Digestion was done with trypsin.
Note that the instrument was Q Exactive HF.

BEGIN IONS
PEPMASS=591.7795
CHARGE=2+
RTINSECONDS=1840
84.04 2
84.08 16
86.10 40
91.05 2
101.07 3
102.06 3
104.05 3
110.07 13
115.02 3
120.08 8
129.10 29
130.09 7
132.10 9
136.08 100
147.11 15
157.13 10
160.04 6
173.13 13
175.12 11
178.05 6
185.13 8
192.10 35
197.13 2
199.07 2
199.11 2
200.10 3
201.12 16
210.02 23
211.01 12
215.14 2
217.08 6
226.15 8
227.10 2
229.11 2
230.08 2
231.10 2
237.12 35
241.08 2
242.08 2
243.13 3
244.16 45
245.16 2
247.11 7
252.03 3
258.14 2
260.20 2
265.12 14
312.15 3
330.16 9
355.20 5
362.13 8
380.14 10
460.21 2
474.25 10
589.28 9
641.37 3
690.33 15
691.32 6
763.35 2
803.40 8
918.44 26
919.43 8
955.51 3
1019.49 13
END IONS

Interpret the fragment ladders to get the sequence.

The precursor's neutral mass is 1181.544 Da, given m/z 591.7795 and charge 2+.

The y ions, taken from the C-terminus, build up from water plus a proton (19.018):
y1 147.11: +128.09 = K
y2 244.16: +97.05 = P
y4 474.25: +230.09 = maybe E + T, or M + V; order not shown
y5 589.28: +115.03 = D
y6 690.33: +101.05 = T
y7 803.40: +113.07 = L/I
y8 918.44: +115.04 = D
y9 1019.49: +101.05 = T
Interval from the last y ion to the full peptide (MH+): 163.06 = Y

b series, N-terminal end first, starting from the mass of a proton (1.007):
b2 265.12: +264.11 = maybe T + Y; order not shown
b3 380.14: +115.02 = D

Sequence with mass gaps: YTDLTD<gap 230.09>PK. Mass does not tell L from I, so L stands for either.

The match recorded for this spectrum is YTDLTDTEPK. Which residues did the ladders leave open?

230.09 Da is TE, whose residues add up to 230.090.
Its calculated mass is 1181.545 Da, and the precursor gives 1181.544.

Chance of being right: 99%
Explained peaks: 84.04 is E-H2O immonium, 84.08 is K-NH3 immonium, 86.10 is L/I immonium, 102.06 is E immonium, 129.10 is y1-H2O+, 130.09 is y1-NH3+, 136.08 is Y immonium, 147.11 is y1+, 197.13 is int LT-H2O, 199.07 is int TD-H2O, 199.11 is int EP-CO, 215.14 is int LT, 217.08 is int TD, 226.15 is y2-H2O+, 227.10 is int EP, 231.10 is int TE, 237.12 is a2+, 244.16 is y2+, 247.11 is b2-H2O+, 265.12 is b2+, 312.15 is int TDL-H2O, 330.16 is int TDL, 355.20 is y3-H2O+, 362.13 is b3-H2O+, 380.14 is b3+, 474.25 is y4+, 589.28 is y5+, 690.33 is y6+, 803.40 is y7+, 918.44 is y8+, 1019.49 is y9+